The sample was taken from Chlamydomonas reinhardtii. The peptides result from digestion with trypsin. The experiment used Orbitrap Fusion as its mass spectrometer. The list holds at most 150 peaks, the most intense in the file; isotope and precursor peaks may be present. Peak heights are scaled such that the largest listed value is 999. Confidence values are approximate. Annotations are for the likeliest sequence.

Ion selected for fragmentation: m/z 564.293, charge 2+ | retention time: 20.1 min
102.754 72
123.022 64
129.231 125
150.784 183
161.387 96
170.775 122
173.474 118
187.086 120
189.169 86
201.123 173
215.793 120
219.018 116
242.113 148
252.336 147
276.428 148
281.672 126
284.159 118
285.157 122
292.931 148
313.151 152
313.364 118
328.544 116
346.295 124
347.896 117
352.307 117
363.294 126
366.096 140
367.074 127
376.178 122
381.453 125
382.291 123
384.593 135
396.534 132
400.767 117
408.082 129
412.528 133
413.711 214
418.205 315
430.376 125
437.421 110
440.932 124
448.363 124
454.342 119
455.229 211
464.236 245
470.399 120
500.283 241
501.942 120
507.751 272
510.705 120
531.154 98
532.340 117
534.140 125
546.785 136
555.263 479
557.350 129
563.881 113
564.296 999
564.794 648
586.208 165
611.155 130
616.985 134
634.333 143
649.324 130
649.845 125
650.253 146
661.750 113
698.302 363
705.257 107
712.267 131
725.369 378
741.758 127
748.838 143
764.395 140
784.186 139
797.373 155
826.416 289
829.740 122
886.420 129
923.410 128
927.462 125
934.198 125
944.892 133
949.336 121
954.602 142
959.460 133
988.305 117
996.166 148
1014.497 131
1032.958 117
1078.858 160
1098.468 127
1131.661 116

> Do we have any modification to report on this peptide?
Nope.

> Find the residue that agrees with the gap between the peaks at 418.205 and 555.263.
The spacing of 137.058 matches histidine (H), whose residue mass is 137.059.

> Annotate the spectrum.
564.296 precursor++, 564.794 precursor++ 13C, 555.263 y5, 725.369 y7, 418.205 y4, 826.416 y8, 507.751 y10++, 464.236 y9++, 413.711 y8++, 455.229 y9-H2O++, 201.123 b2, 1014.497 y10, 927.462 y9, 284.159 b3-H2O

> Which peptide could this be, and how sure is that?
LSTTAVHGGER (0.99)

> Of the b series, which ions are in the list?
b2.

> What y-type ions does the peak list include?
y4, y5, y7, y8, y9 and y10.

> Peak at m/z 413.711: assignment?
m/z: 413.711 | Ion: y8++ | Description: the last 8 residues (TAVHGGER), charge 2+

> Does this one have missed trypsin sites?
No site was missed.